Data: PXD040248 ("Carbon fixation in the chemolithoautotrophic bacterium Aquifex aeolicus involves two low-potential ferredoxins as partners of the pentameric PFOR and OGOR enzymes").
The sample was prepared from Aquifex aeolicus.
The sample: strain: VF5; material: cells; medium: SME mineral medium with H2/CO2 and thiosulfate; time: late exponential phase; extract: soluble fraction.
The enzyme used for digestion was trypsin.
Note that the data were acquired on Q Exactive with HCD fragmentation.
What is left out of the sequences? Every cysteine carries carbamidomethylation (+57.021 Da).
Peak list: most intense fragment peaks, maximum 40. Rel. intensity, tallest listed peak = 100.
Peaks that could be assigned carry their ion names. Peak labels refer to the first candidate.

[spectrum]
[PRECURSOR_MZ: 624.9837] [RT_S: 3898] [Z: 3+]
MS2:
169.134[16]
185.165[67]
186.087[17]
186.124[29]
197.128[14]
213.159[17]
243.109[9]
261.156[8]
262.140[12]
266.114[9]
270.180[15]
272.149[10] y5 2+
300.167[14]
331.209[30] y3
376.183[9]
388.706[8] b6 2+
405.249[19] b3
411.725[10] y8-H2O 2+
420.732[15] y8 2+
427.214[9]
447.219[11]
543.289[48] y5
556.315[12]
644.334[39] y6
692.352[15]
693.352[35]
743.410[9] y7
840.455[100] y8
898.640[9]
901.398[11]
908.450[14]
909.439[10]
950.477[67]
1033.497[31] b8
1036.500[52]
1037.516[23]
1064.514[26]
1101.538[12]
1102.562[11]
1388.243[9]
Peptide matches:
1) KYLEQNQEPVTPDVGR [fairly high]
PTMs: none
Theoretical neutral mass: 1871.9377 Da
Species: Aquifex aeolicus
Order taken from the database: K1-L3, E4-N6, Q7-E8, P12-D13, V14-R16